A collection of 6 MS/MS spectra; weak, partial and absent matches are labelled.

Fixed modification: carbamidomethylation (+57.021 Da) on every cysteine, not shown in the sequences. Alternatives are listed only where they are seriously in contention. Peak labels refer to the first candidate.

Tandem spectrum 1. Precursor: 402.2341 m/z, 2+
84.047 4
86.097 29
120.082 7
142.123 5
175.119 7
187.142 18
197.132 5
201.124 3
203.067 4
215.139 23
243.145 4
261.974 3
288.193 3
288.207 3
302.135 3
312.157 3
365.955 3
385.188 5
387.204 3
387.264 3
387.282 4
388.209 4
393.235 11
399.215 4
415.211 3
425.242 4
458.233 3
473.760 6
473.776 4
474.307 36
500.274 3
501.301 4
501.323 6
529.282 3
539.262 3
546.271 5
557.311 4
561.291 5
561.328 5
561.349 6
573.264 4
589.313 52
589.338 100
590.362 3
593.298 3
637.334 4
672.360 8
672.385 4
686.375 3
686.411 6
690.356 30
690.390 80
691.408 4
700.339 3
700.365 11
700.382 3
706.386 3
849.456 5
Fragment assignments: y1 +R (175.119); y2 +L (288.207); y3 +V (387.264); y4 +S (474.307); y5 +D (589.338); y6 +T (690.390); b2 +LT (215.139); y6-18 (672.360); b2-18 (197.132); b3-18 (312.157); a2 (187.142); precursor-18(2+) (393.235); int DS (203.067); int DSV (302.135); imm(L/I) (86.097)
Interpretation: LTDSVLR (probable, 95%)

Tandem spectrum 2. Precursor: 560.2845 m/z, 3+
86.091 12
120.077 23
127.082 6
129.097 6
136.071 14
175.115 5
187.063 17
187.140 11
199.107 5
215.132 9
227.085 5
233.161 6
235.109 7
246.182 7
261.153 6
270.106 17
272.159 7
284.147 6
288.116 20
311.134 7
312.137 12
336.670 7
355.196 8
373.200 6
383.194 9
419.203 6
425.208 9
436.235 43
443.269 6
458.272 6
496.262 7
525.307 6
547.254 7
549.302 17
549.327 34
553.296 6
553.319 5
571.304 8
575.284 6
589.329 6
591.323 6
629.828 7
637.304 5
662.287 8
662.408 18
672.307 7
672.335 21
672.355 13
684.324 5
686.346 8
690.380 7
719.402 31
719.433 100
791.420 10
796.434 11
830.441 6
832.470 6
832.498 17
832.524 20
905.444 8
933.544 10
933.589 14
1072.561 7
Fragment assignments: no assignments
Interpretation: no reliable match

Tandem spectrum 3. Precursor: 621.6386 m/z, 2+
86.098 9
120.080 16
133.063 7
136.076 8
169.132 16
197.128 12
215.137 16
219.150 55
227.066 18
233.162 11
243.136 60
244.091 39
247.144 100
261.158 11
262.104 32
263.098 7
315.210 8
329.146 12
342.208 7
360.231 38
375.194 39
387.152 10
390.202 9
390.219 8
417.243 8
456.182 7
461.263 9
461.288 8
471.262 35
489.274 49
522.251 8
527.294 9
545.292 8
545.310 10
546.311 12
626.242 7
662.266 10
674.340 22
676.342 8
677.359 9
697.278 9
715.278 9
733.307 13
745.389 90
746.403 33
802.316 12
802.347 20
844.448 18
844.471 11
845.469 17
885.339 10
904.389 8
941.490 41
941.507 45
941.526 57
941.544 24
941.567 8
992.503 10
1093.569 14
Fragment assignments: no assignments
Interpretation: no confident match

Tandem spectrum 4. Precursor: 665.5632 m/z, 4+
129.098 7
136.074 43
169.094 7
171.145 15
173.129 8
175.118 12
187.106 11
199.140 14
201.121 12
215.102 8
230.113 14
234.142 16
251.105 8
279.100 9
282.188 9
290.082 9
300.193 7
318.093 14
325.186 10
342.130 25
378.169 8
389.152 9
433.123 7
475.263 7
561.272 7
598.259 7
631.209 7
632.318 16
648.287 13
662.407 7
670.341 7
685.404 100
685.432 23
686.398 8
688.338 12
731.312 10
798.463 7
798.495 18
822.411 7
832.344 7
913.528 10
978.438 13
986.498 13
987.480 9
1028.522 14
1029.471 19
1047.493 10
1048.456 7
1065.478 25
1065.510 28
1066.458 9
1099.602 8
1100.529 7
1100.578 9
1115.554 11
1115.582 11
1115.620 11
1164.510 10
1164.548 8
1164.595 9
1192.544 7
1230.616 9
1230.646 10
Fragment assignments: no assignments
Interpretation: unassigned

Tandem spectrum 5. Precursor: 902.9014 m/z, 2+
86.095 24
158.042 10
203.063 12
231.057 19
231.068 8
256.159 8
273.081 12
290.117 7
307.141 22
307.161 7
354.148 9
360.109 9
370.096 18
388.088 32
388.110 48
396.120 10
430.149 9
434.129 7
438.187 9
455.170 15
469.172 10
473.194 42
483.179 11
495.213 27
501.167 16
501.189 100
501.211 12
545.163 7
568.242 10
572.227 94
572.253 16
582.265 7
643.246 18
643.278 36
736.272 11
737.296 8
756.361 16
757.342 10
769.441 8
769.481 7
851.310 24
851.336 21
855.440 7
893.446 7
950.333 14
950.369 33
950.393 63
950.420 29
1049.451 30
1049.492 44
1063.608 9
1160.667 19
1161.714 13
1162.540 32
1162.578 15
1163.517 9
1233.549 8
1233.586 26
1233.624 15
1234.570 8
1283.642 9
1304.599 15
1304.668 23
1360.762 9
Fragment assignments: no assignments
Interpretation: no reliable match

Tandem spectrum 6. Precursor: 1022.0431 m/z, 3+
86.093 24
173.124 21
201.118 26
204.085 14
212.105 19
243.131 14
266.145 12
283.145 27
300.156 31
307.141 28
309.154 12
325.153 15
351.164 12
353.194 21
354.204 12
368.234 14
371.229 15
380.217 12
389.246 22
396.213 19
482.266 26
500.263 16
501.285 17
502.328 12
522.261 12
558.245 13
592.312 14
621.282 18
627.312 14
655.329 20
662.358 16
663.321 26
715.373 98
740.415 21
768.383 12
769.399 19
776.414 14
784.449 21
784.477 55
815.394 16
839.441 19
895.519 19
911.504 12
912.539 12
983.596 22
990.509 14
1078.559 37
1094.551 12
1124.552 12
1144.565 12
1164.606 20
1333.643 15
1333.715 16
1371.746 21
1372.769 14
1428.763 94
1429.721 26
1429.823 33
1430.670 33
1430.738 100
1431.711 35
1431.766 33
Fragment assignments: no assignments
Interpretation: no confident match

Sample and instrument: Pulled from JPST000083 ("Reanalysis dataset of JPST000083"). Sample source (organism): Homo sapiens. Deep proteome profiling of a human induced pluripotent stem cell line by single-shot LC-MS/MS on a two-meter monolithic silica C18 capillary column without prefractionation. there are no experimental groups. The protein sample was treated with trypsin for digestion. Instrument = TripleTOF 5600.